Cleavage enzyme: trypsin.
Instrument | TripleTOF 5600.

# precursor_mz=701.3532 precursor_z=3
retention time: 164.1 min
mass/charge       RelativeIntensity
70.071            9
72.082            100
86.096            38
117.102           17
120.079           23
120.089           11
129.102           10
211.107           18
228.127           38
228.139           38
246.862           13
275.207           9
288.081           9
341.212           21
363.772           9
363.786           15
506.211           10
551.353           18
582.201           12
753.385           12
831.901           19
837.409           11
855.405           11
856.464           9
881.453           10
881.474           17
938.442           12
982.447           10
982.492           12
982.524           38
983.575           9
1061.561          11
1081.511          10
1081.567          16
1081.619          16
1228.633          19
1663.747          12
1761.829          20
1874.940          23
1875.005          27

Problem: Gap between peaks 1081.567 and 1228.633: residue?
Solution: Here the gap is 147.066, a match for phenylalanine (F) with its residue mass of 147.068.

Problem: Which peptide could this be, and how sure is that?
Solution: VQLVGDDFFVTNTDYLKK
Match probability: 99%

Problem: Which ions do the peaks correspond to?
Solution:
72.082  Imm-V
86.096  Imm-L/I
982.524  y8
228.139  b2
120.079  Imm-F
1874.940  y16
341.212  b3
1761.829  y15
1228.633  y10
831.901  y14 2+
211.107  b2-NH3
551.353  y4
881.474  y7
1081.567  y9
881.453  y15 2+
129.102  y1-H2O
275.207  y2
288.081  internal GDD

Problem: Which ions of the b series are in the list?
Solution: b2 and b3.

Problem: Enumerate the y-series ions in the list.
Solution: y2, y4, y7, y8, y9, y10, y14, y15 and y16.

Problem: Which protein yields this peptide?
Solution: Enolase (eno, A0A317GFU2, Limosilactobacillus reuteri), residues 310 to 327.

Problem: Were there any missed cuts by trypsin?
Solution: 1, after K17.